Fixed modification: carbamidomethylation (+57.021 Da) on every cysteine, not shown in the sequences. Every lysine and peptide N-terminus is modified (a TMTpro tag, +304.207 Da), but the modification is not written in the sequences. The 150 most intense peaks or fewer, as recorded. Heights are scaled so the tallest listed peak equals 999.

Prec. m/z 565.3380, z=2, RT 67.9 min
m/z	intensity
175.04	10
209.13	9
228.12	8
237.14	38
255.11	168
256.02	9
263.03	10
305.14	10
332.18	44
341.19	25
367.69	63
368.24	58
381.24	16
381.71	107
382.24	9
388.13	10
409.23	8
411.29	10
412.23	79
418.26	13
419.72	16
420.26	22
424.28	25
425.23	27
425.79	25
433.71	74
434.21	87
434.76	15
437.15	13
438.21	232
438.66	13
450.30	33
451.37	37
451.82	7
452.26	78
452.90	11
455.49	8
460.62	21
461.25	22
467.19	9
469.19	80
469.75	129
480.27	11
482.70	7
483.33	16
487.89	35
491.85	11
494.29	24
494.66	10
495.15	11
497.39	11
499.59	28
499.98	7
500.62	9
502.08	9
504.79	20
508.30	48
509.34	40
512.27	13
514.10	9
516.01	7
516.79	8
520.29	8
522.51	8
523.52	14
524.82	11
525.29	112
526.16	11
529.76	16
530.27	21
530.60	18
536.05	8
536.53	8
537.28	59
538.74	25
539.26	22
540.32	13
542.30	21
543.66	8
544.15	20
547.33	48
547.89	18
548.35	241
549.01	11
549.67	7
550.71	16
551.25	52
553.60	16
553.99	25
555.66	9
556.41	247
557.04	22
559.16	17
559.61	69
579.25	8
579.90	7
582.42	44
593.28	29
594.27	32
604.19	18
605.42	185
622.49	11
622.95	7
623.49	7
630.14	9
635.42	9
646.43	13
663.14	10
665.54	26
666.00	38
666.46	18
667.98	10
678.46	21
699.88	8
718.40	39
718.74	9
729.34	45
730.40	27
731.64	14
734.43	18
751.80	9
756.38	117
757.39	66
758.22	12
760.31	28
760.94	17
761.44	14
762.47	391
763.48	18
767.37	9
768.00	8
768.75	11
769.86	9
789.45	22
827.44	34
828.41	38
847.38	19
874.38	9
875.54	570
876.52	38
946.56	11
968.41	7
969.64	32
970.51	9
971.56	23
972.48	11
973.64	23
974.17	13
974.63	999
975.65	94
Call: FGGPVIVH
Certainty: 95%
Could also be: none
Explained intensity: 46%
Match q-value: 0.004
Protein: 1-deoxy-D-xylulose-5-phosphate synthase (dxs, A0A291QIA1)
Protein positions: 269-276
Protein's organism: Streptomyces formicae
Neutral mass: 1128.661 Da
Order not fixed by the main ion series: G3-V5
Peak labels:
* 237.14 = y2-H2O
* 255.11 = y2
* 368.24 = y3
* 424.28 = a1
* 452.26 = b1
* 509.34 = b2
* 548.35 = b3-H2O
* 556.41 = precursor-H2O^2
* 678.46 = y7
* 762.47 = b5
* 763.48 = b5 isotope
* 875.54 = b6
* 876.52 = b6 isotope
* 974.63 = b7
* 975.65 = b7 isotope

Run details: Derived from Streptomyces formicae. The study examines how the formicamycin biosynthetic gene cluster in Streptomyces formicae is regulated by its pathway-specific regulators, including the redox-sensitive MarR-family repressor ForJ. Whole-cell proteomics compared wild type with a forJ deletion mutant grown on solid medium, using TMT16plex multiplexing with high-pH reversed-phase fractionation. Conditions of this sample: material: whole-cell biomass; medium: SFM agar; time: 5 days growth. Enzyme: trypsin. Acquisition details: instrument Orbitrap Eclipse, fragmentation CID. The fragment scans are low resolution (about ±0.5 m/z).